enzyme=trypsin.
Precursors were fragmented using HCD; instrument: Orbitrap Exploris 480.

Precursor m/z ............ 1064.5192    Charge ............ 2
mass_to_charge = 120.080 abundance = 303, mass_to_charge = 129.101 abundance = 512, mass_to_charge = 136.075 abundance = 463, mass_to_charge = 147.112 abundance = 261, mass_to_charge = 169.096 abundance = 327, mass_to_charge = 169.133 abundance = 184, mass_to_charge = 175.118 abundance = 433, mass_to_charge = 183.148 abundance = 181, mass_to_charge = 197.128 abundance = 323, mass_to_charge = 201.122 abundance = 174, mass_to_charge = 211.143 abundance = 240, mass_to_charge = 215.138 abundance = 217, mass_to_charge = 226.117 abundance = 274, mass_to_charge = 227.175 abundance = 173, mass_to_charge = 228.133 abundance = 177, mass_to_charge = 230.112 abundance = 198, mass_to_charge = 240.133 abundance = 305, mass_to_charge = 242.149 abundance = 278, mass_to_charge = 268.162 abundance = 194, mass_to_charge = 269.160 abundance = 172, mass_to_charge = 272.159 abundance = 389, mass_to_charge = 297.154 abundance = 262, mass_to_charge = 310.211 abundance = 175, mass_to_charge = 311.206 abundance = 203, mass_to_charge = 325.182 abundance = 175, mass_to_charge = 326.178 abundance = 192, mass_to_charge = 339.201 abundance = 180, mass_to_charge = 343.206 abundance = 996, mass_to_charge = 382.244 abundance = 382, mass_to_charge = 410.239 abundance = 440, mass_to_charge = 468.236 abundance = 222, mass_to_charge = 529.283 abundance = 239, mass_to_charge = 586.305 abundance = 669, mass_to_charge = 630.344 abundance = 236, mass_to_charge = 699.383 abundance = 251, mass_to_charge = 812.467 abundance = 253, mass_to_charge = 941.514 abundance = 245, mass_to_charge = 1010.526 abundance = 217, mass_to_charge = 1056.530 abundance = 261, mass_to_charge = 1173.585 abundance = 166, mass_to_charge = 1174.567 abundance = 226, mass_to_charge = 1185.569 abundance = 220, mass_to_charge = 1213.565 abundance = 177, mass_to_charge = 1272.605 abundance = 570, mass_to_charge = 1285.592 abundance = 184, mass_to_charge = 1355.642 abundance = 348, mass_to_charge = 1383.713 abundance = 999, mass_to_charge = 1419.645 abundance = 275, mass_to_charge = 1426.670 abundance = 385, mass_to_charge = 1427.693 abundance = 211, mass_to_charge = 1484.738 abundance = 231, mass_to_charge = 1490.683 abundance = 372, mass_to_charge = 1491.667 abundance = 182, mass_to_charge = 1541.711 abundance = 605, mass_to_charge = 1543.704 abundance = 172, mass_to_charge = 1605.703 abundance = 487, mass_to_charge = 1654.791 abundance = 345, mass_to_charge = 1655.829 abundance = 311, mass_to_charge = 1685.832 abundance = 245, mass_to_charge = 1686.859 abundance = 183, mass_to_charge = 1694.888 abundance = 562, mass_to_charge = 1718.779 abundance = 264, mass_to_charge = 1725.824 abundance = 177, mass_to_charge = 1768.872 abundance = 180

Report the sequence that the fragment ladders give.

Precursor: m/z 1064.5192; charge: 2+; neutral mass: 2127.024 Da.

Reading the y ions from the C-terminus, with water plus a proton (19.018) as the start:
y1 175.118: +156.100 = R
y3 343.206: +168.088 = a mass that would fit A + P
y4 529.283: +186.077 = W
y5 586.305: +57.022 = G
y6 699.383: +113.078 = L/I
y7 812.467: +113.084 = L/I
y8 941.514: +129.047 = E
y9 1056.530: +115.016 = D
y10 1185.569: +129.039 = E
y11 1272.605: +87.036 = S
y12 1419.645: +147.040 = M(+15.99)
y13 1490.683: +71.038 = A
y14 1605.703: +115.020 = D
y15 1718.779: +113.076 = L/I
The whole peptide (MH+) lies 409.25 above the last y ion, matching residues left unassigned

For the b series, read from the N-terminus and start from a proton (1.007):
b? 268.162: +267.155 = residues left unassigned
b? 339.201: +71.039 = A
b? 410.239: +71.038 = A

Together the steps give <gap 267.155>AALDAM[+15.9949]SEDELLGW<gap 168.088>R, with each open stretch written as its mass. Any L could be I.

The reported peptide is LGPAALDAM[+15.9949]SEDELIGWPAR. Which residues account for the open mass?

267.155: LGP, 267.158 by calculation
168.088: PA, 168.090 by calculation
Total: 2127.031 Da calculated, 2127.024 Da from the precursor.

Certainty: 99%
Peak annotations: 175.12 -> y1, 226.12 -> GPA internal, 240.13 -> PAA internal, 268.16 -> b3, 297.15 -> GPAA internal, 311.21 -> a4, 326.18 -> y3-NH3, 339.20 -> b4, 343.21 -> y3, 382.24 -> a5, 410.24 -> b5, 529.28 -> y4, 586.31 -> y5, 699.38 -> y6, 812.47 -> y7, 941.51 -> y8, 1056.53 -> y9, 1185.57 -> y10, 1272.61 -> y11, 1355.64 -> y12-CH4SO, 1419.65 -> y12, 1490.68 -> y13, 1541.71 -> y14-CH4SO, 1605.70 -> y14, 1654.79 -> y15-CH4SO, 1718.78 -> y15, 1725.82 -> y16-CH4SO